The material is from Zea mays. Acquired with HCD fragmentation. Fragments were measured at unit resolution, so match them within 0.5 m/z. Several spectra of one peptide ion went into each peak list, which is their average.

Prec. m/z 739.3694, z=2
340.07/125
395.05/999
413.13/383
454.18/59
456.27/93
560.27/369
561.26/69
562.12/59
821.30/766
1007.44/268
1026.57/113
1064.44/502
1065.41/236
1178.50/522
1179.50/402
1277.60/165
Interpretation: VTVNGSVC(cam)TSPQTK (prob. 90%)
Calculated mass: 1476.7242 Da
Intensity explained: 67%
Backbone bonds with an ion: 6 of 13
Fragment assignments:
340.07/125 = n/a
395.05/999 = n/a
413.13/383 = n/a
454.18/59 = b5-NH3
456.27/93 = y4-NH3
560.27/369 = y5
561.26/69 = y5 isotope
562.12/59 = n/a
821.30/766 = y7
1007.44/268 = y9
1026.57/113 = n/a
1064.44/502 = y10
1065.41/236 = y10 isotope
1178.50/522 = y11
1179.50/402 = y11 isotope
1277.60/165 = y12